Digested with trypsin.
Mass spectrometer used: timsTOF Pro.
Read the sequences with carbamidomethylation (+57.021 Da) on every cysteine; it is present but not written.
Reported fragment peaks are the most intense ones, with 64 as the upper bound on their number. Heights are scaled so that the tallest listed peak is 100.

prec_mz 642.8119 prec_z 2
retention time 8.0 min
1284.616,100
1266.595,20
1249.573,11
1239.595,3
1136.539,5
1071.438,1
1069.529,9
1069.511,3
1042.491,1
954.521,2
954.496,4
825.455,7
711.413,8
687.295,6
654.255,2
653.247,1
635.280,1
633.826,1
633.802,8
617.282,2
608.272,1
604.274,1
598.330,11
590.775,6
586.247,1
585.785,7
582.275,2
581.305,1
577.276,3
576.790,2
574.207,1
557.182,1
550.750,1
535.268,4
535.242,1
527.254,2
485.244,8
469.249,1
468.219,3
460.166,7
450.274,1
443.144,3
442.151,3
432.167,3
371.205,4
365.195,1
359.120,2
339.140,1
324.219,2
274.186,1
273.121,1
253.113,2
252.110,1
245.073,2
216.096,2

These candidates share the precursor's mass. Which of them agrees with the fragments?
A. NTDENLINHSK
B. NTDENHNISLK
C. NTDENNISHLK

A

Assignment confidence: 99%
Peak assignments: {"b2": 216.096, "internal NHS": 339.140, "internal DEN": 359.120, "y3": 371.205, "b4-H2O": 442.151, "b4-NH3": 443.144, "b4": 460.166, "y4-NH3": 468.219, "y4": 485.244, "y9 2+": 535.268, "b5-NH3": 557.182, "b5": 574.207, "y10-H2O 2+": 576.790, "y10-NH3 2+": 577.276, "y5-NH3": 581.305, "y10 2+": 585.785, "y5": 598.330, "precursor-H2O 2+": 633.802, "b6": 687.295, "y6": 711.413, "y7": 825.455, "y8": 954.496, "y9": 1069.529, "precursor": 1284.616}